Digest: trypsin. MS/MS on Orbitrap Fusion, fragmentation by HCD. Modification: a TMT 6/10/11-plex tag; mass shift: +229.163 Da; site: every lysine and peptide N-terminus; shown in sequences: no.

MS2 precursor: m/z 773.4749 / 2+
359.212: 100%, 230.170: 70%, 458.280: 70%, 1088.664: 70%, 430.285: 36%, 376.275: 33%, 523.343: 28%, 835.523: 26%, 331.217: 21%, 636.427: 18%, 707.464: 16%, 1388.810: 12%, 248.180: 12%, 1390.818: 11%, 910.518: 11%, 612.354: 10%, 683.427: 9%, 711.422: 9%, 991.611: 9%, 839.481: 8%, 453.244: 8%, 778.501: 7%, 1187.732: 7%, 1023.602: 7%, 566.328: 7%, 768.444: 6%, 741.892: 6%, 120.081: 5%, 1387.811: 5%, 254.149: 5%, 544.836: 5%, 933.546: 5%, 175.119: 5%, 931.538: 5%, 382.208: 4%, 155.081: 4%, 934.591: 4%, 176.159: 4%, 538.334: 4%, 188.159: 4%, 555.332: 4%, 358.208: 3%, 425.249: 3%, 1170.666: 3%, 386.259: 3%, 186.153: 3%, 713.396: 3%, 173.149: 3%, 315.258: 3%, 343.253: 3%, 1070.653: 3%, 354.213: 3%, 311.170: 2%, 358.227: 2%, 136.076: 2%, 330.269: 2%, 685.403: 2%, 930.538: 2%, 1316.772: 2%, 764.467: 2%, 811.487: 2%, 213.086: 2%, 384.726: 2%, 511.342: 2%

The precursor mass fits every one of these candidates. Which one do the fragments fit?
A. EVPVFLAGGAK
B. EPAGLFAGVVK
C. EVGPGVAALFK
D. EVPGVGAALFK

D, sequence EVPGVGAALFK.

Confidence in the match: high
Annotated peaks:
Imm-F 120.08
int PG 155.08
tag ion 230.17
int VPG 254.15
int PGVG 311.17
a1 331.22
b1 359.21
y1 376.28
int PGVGA 382.21
a2 430.29
int PGVGAA 453.24
b2 458.28
y2 523.34
y9²⁺ 544.84
b3 555.33
b4 612.35
y3 636.43
a5 683.43
y4 707.46
b5 711.42
precursor-H2O²⁺ 764.47
b6 768.44
y5 778.50
a7 811.49
y6 835.52
b7 839.48
b8 910.52
y7 934.59
y8 991.61
b9 1023.60
y9 1088.66
b10 1170.67
y10 1187.73